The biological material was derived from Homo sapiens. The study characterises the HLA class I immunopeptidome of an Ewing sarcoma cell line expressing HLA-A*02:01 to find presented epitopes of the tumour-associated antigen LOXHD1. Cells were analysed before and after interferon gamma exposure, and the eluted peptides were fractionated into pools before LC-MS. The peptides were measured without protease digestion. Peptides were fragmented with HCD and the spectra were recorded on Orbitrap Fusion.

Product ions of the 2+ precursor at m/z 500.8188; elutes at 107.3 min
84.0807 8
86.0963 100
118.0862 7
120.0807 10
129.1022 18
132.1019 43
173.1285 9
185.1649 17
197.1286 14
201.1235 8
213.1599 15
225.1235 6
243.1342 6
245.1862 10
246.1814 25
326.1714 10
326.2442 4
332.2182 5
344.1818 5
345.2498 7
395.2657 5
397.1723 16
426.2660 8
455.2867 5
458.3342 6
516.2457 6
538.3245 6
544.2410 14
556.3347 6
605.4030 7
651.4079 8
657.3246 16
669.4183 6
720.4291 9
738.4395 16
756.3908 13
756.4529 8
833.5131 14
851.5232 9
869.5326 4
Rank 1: VIIETISLL
Probability: 0.99
Alternatives: none in contention
Modified residues: none; Molecular formula: C47H85N9O14; Theoretical neutral mass: 999.6216 Da; Mass error: +1.4 ppm; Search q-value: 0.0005; From protein: ATP synthase F(0) complex subunit a (MT-ATP6, P00846); Location: 142-150; Observed mass: 999.623 Da; Order taken from the database: V1-I2
Peak assignments: 86.0963 imm L/I | 132.1019 y1 | 173.1285 int(IS-CO) | 185.1649 a2 | 201.1235 int(IS) | 213.1599 b2 | 225.1235 int(IE-H2O) | 243.1342 int(IE) | 245.1862 y2 | 326.1714 int(IET-H2O) | 326.2442 b3 | 332.2182 y3 | 344.1818 int(IET) | 455.2867 b4 | 538.3245 b5-H2O | 556.3347 b5 | 651.4079 b6-H2O | 669.4183 b6 | 738.4395 b7-H2O | 756.4529 b7 | 851.5232 b8-H2O | 869.5326 b8